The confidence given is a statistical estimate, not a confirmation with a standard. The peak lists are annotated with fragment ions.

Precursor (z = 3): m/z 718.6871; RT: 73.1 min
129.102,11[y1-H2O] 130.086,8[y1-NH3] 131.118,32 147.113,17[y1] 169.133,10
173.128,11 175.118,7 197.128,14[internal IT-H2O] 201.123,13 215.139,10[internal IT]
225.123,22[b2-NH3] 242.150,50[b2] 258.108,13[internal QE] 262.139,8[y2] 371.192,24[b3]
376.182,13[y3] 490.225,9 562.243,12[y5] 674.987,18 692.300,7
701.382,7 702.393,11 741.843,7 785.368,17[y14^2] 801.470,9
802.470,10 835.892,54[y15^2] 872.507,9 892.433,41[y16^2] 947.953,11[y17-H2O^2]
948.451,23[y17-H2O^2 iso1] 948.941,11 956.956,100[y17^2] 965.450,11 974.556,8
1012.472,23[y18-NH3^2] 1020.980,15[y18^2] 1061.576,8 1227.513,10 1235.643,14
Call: IQEITSVRPYSGNFGENDK (confidence 0.99)
Elemental formula: C93H144N26O33; Precursor error: +0.3 ppm; Precursor neutral mass: 2153.039 Da; Order not shown by the fragments: S6-F14, G15-E16

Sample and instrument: The peptides come from proteins digested with trypsin. The spectra were recorded with HCD fragmentation.